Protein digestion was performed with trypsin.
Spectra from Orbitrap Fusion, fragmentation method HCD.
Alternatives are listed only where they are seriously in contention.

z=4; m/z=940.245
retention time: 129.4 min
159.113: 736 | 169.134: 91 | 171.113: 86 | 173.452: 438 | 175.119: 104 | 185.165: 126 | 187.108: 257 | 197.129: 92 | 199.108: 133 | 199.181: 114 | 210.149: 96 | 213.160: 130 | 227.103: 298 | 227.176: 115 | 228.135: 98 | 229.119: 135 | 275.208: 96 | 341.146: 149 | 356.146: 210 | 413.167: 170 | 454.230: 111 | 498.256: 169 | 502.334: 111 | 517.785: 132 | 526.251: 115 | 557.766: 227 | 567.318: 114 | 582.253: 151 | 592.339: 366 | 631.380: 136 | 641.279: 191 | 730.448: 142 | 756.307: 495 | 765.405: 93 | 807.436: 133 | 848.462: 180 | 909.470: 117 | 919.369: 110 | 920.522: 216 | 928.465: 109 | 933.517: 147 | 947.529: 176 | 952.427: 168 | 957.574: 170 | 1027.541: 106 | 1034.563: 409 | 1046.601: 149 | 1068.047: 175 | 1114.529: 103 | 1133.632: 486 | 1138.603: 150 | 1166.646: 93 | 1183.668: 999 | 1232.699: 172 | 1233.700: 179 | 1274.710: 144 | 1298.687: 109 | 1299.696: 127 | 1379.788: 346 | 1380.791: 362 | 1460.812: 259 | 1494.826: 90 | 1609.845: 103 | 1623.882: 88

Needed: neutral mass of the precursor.
With 1.00728 as the proton mass, (m/z − 1.00728) × 4 = 3756.951 Da.

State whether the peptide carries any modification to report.
None.

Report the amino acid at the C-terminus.
Lysine [K].

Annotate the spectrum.
275.208 -> y2 +KK | 502.334 -> y4 +NL | 631.380 -> y5 +E | 730.448 -> y6 +V | 957.574 -> y8 +NL | 1183.668 -> y10 +PE | 592.339 -> y10++ | 1379.788 -> y12 +PV | 1494.826 -> y13 +D | 1609.845 -> y14 +D | 1068.047 -> y19++ | 187.108 -> b2 +SV | 807.436 -> b8 | 920.522 -> b9 +I | 1034.563 -> b10 +N | 517.785 -> b10++ | 1133.632 -> b11 +V | 567.318 -> b11++ | 1232.699 -> b12 +V | 1460.812 -> b14 +LD | 1623.882 -> b15 +Y | 1166.646 -> y10-NH3 | 159.113 -> a2 | 169.134 -> internal-PV-CO | 171.113 -> internal-GI | 185.165 -> internal-VL-CO | 197.129 -> internal-PV | 199.108 -> internal-PE-CO | 213.160 -> internal-VL | 227.103 -> internal-PE | 228.135 -> internal-IN | 229.119 -> internal-LD | 341.146 -> internal-PEN | 356.146 -> internal-PEE | 413.167 -> internal-PEEG | 454.230 -> internal-PENL | 526.251 -> internal-PEEGI | 641.279 -> internal-PEEGID | 1233.700 -> b12 M+1 | 1380.791 -> y12 M+1

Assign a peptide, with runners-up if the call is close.
SVLDLAAHINVVLDYPEEGIDDPVPENLVENLKK (confident, 99%)

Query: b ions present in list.
b2, b8, b9, b10, b11, b12, b14 and b15.